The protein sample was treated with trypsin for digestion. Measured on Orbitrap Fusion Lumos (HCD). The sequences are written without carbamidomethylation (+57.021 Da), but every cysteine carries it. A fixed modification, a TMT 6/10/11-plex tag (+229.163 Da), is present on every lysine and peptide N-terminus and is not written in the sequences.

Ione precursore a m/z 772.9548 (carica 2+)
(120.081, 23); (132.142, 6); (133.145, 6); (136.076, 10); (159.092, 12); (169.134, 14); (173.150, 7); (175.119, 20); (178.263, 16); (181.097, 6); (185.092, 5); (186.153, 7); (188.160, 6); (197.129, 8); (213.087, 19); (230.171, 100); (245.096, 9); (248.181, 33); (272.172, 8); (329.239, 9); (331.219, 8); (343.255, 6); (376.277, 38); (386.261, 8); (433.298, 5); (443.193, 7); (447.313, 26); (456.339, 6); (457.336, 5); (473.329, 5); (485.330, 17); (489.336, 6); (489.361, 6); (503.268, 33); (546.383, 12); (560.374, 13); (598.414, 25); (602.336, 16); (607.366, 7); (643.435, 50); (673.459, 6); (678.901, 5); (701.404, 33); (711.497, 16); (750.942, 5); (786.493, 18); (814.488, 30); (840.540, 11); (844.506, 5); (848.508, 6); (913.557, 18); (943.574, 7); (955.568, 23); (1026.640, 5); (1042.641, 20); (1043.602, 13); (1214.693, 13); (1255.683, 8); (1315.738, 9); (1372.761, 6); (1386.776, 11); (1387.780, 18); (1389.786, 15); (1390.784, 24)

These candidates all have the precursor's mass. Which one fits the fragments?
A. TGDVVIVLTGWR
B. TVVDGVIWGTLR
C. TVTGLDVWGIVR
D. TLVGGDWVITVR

The answer is A. The matched b and y ions number 12 for A, 6 for B, 3 for C and 3 for D.

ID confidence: very strong
Ion assignments: 159.09: imm W, 175.12: y1, 230.17: tag ion, 331.22: b1, 503.27: b3, 602.34: b4, 701.40: b5, 786.49: a6, 814.49: b6, 844.51: y7, 913.56: b7, 943.57: y8, 1026.64: b8, 1042.64: y9, 1214.69: y11